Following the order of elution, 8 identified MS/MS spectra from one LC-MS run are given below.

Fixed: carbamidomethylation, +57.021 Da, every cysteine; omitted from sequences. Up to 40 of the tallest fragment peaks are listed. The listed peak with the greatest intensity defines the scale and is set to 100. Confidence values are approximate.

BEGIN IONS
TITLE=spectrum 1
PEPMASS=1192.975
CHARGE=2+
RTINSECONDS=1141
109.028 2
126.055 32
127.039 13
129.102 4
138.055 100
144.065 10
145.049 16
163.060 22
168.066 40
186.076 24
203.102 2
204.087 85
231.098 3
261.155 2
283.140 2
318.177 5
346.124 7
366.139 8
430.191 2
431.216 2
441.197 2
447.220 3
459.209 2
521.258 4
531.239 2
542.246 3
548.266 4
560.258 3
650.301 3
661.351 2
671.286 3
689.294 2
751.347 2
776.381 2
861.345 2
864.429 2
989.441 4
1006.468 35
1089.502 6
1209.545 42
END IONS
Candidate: TEDLTEGN(+1378.48)K (confidence 0.90)
Annotation: 261.16 is y2 | 318.18 is y3 | 447.22 is y4 | 548.27 is y5 | 661.35 is y6 | 776.38 is y7 | 231.10 is b2 | 346.12 is b3 | 459.21 is b4 | 560.26 is b5 | 689.29 is b6 | 129.10 is y1-H2O | 430.19 is y4-NH3 | 531.24 is y5-NH3 | 441.20 is b4-H2O | 542.25 is b5-H2O | 671.29 is b6-H2O | 203.10 is a2 | 431.22 is a4 | 138.06 is oxonium HexNAc fragment | 144.07 is oxonium HexNAc fragment | 168.07 is oxonium HexNAc-2H2O | 186.08 is oxonium HexNAc-H2O | 204.09 is oxonium HexNAc | 366.14 is oxonium HexHexNAc | 1006.47 is Y0 | 1209.55 is Y1

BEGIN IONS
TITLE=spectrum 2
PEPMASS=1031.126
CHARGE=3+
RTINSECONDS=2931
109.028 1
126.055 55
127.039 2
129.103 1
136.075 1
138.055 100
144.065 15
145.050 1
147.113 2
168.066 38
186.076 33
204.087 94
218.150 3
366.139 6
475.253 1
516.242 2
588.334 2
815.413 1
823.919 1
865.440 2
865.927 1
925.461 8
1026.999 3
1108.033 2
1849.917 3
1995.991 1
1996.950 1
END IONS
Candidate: TREEGN(+1444.53)GTTILQEAK (confidence 0.90)
Annotation: 147.11 is y1 | 218.15 is y2 | 475.25 is y4 | 588.33 is y5 | 516.24 is b4 | 129.10 is y1-H2O | 138.06 is oxonium HexNAc fragment | 144.07 is oxonium HexNAc fragment | 168.07 is oxonium HexNAc-2H2O | 186.08 is oxonium HexNAc-H2O | 204.09 is oxonium HexNAc | 366.14 is oxonium HexHexNAc | 823.92 is Y0++ | 925.46 is Y1++ | 1027.00 is Y2++ | 1108.03 is Y3++ | 1849.92 is Y1 | 1995.99 is Y1+Fuc

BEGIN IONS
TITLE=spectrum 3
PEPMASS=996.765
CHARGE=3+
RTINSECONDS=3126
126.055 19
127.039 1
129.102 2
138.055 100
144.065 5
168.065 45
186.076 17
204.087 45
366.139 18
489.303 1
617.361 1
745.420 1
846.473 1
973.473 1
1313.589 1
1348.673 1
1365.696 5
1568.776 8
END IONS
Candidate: YLN(+1622.58)ETQQLTQK (confidence 0.90)
Annotation: 489.30 is y4 | 617.36 is y5 | 745.42 is y6 | 846.47 is y7 | 129.10 is y1-H2O | 973.47 is b8-NH3 | 138.06 is oxonium HexNAc fragment | 144.07 is oxonium HexNAc fragment | 168.07 is oxonium HexNAc-2H2O | 186.08 is oxonium HexNAc-H2O | 204.09 is oxonium HexNAc | 366.14 is oxonium HexHexNAc | 1365.70 is Y0 | 1568.78 is Y1

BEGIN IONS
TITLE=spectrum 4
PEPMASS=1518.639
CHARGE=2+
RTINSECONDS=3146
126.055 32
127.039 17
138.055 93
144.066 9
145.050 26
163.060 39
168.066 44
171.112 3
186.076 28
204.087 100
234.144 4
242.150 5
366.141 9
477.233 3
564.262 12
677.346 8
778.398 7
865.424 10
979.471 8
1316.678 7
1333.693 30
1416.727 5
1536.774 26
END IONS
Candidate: LGAINSTLSNESK and an N-glycan of composition HexNAc2Hex8 (+1702.581 Da), position not fixed by the fragments (confidence 0.90)
Annotation: 234.14 is y2 | 477.23 is y4 | 564.26 is y5 | 677.35 is y6 | 778.40 is y7 | 865.42 is y8 | 979.47 is y9 | 171.11 is b2 | 242.15 is b3 | 138.06 is oxonium HexNAc fragment | 144.07 is oxonium HexNAc fragment | 168.07 is oxonium HexNAc-2H2O | 186.08 is oxonium HexNAc-H2O | 204.09 is oxonium HexNAc | 366.14 is oxonium HexHexNAc | 1333.69 is Y0 | 1536.77 is Y1

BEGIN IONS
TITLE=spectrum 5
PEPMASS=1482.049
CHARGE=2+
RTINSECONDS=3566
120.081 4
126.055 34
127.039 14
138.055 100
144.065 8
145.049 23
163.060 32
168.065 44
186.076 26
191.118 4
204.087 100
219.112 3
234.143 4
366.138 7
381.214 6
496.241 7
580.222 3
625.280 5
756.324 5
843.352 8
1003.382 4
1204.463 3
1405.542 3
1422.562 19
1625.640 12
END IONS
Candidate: AFSN(+1540.53)CSMEDFSK (confidence 0.90)
Annotation: 234.14 is y2 | 381.21 is y3 | 496.24 is y4 | 625.28 is y5 | 756.32 is y6 | 843.35 is y7 | 1003.38 is y8 | 1204.46 is y10 | 219.11 is b2 | 580.22 is b5 | 191.12 is a2 | 138.06 is oxonium HexNAc fragment | 144.07 is oxonium HexNAc fragment | 168.07 is oxonium HexNAc-2H2O | 186.08 is oxonium HexNAc-H2O | 204.09 is oxonium HexNAc | 366.14 is oxonium HexHexNAc | 1422.56 is Y0 | 1625.64 is Y1 | 120.08 is immonium F

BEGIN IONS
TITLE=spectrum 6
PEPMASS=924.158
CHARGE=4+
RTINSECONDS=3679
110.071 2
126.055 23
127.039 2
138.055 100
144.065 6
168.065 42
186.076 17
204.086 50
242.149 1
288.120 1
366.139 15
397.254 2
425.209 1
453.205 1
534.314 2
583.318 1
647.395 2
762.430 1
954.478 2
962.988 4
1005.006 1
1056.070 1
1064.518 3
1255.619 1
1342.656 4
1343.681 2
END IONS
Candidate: LQNNISYQMADIHHLK plus an N-glycan near 1769 Da; its composition is open (confidence 0.90)
Annotation: 397.25 is y3 | 534.31 is y4 | 647.40 is y5 | 762.43 is y6 | 1255.62 is y10 | 1342.66 is y11 | 242.15 is b2 | 583.32 is b5 | 453.21 is b4-NH3 | 138.06 is oxonium HexNAc fragment | 144.07 is oxonium HexNAc fragment | 168.07 is oxonium HexNAc-2H2O | 186.08 is oxonium HexNAc-H2O | 204.09 is oxonium HexNAc | 366.14 is oxonium HexHexNAc | 962.99 is Y0++ | 1064.52 is Y1++ | 110.07 is immonium H

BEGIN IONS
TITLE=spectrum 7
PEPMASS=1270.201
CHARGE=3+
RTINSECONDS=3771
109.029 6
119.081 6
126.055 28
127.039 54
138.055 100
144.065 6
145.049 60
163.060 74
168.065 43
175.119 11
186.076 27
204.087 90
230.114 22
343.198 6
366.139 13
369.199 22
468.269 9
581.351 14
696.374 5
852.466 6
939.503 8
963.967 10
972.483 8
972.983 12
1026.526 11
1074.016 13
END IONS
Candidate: TQLTCSLN(+1864.63)SSGVDIVGHR (confidence 0.90)
Annotation: 175.12 is y1 | 369.20 is y3 | 468.27 is y4 | 581.35 is y5 | 696.37 is y6 | 852.47 is y8 | 939.50 is y9 | 1026.53 is y10 | 230.11 is b2 | 343.20 is b3 | 138.06 is oxonium HexNAc fragment | 144.07 is oxonium HexNAc fragment | 168.07 is oxonium HexNAc-2H2O | 186.08 is oxonium HexNAc-H2O | 204.09 is oxonium HexNAc | 366.14 is oxonium HexHexNAc | 972.48 is Y0++ | 1074.02 is Y1++ | 972.98 is Y0++ isotope

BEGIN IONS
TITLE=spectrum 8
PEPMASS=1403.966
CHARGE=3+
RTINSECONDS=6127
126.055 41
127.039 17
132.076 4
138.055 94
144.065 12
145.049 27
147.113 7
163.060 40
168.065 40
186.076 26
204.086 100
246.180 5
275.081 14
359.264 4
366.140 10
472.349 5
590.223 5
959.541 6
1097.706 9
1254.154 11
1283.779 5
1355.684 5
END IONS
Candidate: N(+1702.58)CSIDWATYIADERNLLLLVK (confidence 0.90)
Annotation: 147.11 is y1 | 246.18 is y2 | 359.26 is y3 | 472.35 is y4 | 1097.71 is y9 | 1283.78 is y11 | 959.54 is y16++ | 275.08 is b2 | 590.22 is b5 | 138.06 is oxonium HexNAc fragment | 144.07 is oxonium HexNAc fragment | 168.07 is oxonium HexNAc-2H2O | 186.08 is oxonium HexNAc-H2O | 204.09 is oxonium HexNAc | 366.14 is oxonium HexHexNAc | 1254.15 is Y0++ | 1355.68 is Y1++

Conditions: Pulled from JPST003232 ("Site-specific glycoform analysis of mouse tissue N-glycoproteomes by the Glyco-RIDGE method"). This sample is of Mus musculus origin. Sample details: material: testis. The digestion used trypsin. Source instrument: LTQ Orbitrap Velos.